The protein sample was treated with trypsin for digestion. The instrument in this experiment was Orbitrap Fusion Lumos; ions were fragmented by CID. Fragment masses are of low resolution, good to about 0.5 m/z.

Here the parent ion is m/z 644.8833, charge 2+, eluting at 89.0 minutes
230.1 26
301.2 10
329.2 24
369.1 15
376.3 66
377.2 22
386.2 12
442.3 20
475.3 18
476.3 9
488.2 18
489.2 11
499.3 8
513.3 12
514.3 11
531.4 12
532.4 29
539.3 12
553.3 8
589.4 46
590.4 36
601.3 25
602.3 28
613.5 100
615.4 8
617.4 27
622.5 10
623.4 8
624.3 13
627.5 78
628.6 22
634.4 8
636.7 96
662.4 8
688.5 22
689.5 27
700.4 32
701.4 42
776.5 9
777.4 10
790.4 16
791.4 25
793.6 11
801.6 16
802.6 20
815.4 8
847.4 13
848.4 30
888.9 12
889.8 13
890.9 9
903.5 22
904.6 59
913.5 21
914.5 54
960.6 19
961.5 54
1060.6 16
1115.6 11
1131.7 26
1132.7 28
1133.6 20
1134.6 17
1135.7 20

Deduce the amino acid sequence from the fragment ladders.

Precursor neutral mass is 1287.752 Da (m/z 644.8833, charge state 2+).

y series (read from the C-terminus; start 19.018, water plus a proton):
y(n) 386.2: +367.2 = a gap, not read here
y(n) 499.3: +113.1 = L/I
y(n) 662.4: +163.1 = Y
y(n) 776.5: +114.1 = N
y(n) 847.4: +70.9 = A
y(n) 960.6: +113.2 = L/I
From the end of the y ladder to the whole peptide (MH+): 328.2 = V with the terminal +229.16

b ions: N-terminus first, starting mass one proton (1.007):
b1 329.2: +328.2 = V with the terminal +229.16
b2 442.3: +113.1 = L/I
b3 513.3: +71.0 = A
b4 627.5: +114.2 = N
b5 790.4: +162.9 = Y
b6 903.5: +113.1 = L/I
From the last b ion to the whole peptide (MH+, less water): 367.2 = a gap, not read here

These singly charged ions give only part of the sequence: (tmt)-VLANYL<gap 367.2>. Any L could be I.

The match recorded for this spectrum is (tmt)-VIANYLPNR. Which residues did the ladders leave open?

367.2: PNR, 367.197 by calculation
Calculated mass 1287.750 Da; observed 1287.752 Da.

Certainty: 99%
What each peak is: a1 = 301.2, b1 = 329.2, y3-NH3 = 369.1, y3 = 386.2, b2 = 442.3, y4 = 499.3, b3 = 513.3, b4 = 627.5, b4 isotope = 628.6, precursor-NH3^2 = 636.7, y5 = 662.4, y6 = 776.5, b5 = 790.4, y7 = 847.4, b6 = 903.5, y8 = 960.6